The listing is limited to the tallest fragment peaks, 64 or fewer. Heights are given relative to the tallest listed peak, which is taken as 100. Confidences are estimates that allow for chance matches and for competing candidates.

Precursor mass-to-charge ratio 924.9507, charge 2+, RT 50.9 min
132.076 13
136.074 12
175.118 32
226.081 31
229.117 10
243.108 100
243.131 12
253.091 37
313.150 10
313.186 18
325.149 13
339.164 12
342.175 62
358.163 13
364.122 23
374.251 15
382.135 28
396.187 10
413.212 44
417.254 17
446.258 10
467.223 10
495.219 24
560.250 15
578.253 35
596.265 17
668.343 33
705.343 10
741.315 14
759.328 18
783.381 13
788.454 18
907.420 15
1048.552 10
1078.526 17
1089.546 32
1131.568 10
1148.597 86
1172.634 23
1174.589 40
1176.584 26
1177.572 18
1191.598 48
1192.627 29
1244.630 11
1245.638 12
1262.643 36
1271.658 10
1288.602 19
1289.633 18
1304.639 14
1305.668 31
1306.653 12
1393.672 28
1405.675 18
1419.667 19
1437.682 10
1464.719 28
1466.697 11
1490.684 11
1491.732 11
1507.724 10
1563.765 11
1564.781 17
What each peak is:
- 175.118: y1
- 417.254: y3
- 1191.598: y10
- 1507.724: y13
- 243.108: b2
- 342.175: b3
- 413.212: b4
- 1174.589: y10-NH3
- 1419.667: y12-NH3
- 1490.684: y13-NH3
- 226.081: b2-NH3
- 325.149: b3-NH3
- 396.187: b4-NH3
- 313.150: internal NPT
Top hit: NQVAMNPTNTVFDAK[Carbamyl]R - 0.25; alternatively something else - 0.75
Neutral mass: 1847.887 Da

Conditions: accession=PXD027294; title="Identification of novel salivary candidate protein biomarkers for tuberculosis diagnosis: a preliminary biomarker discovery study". Organism: Homo sapiens. Salivary proteins methanol/chloroform precipitated, FASP trypsin digestion, C18 desalting; nanoLC C18 (60 min 6-40% acetonitrile gradient) on Q Exactive Orbitrap, top-10 data-dependent acquisition, positive mode. Sample conditions: material: saliva. enzyme=trypsin. Acquired on Q Exactive with HCD.